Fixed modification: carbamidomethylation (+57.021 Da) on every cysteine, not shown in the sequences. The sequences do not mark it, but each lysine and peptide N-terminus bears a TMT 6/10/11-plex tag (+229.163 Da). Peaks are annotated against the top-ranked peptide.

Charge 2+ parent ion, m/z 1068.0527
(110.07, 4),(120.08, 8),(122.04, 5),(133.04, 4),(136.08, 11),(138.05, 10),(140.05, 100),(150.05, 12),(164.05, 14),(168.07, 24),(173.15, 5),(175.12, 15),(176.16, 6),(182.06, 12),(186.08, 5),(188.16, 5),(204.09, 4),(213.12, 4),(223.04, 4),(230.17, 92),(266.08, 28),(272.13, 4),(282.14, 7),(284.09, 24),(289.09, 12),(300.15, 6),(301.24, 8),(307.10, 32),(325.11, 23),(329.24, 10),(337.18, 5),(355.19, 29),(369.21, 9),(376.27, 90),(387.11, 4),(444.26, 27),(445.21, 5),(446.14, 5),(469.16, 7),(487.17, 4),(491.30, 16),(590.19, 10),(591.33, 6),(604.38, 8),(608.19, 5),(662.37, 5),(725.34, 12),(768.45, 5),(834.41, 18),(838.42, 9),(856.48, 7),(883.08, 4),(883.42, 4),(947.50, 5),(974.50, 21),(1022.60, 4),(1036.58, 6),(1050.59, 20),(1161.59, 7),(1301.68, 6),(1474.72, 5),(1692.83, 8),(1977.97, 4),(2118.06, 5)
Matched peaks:
- y1+, 175.12
- y10+, 974.50
- y13+, 1301.68
- b1+, 329.24
- b2+, 444.26
- b3+, 591.33
- b4+, 662.37
- b6+, 834.41
- b7+, 947.50
- b9+, 1161.59
- y2-NH3+, 272.13
- a1+, 301.24
- imm F, 120.08
- whole tag, 230.17
Putative IDs:
1. VDFAGN(+0.98)IVDGGSTNLGVNR, 0.85
2. other, 0.15
Monoisotopic mass: 2134.0858 Da
Precursor error: +2.4 ppm
Intensity explained: 26%
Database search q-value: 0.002
Neutral mass: 2134.091 Da

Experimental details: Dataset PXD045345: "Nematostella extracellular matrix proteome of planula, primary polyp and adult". organism=Nematostella vectensis. Conditions of this sample: material: decellularized mesoglea (extracellular matrix). The sample was digested using trypsin. Data were collected on Q Exactive.